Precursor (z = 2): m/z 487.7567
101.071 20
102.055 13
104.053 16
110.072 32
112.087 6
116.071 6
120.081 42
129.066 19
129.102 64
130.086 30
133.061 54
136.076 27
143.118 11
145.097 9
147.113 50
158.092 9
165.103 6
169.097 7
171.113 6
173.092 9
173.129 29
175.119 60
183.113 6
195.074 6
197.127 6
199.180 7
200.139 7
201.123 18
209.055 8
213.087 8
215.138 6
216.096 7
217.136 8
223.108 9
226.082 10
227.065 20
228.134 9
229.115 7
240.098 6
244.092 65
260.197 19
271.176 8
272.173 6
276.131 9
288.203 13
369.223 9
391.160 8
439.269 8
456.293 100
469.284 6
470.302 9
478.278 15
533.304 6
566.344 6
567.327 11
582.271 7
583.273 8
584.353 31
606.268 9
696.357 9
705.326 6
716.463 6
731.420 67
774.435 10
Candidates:
  DQFQPAIR: secure, 99%
Modified residues: none; Molecular formula: C43H67N13O13; Calculated mass: 973.4981 Da; Cleavages seen: 5 of 7; Species: Homo sapiens; Precursor neutral mass: 973.499 Da; Order taken from the database: D1-Q2, P5-A6
Peak identities:
ion	m/z
y4	456.293
y6	731.420
b2	244.092
y1	175.119
F immonium	120.081
y5	584.353
b2-NH3	227.065
Q immonium	101.071
y2	288.203
y5-NH3	567.327
b2-H2O	226.082
y1-NH3	158.092
y4-NH3	439.269
b3	391.160
y2-NH3	271.176
internal PA	169.097
a2	216.096
R-NH3 immonium	112.087

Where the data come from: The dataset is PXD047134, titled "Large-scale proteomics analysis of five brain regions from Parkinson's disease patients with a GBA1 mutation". The sample originates from Homo sapiens. Recorded for this sample: material: brain tissue; clinical group: idiopathic Parkinson's disease. The digestion used trypsin. The fragmentation method was HCD, and the measurements were made on Q Exactive HF.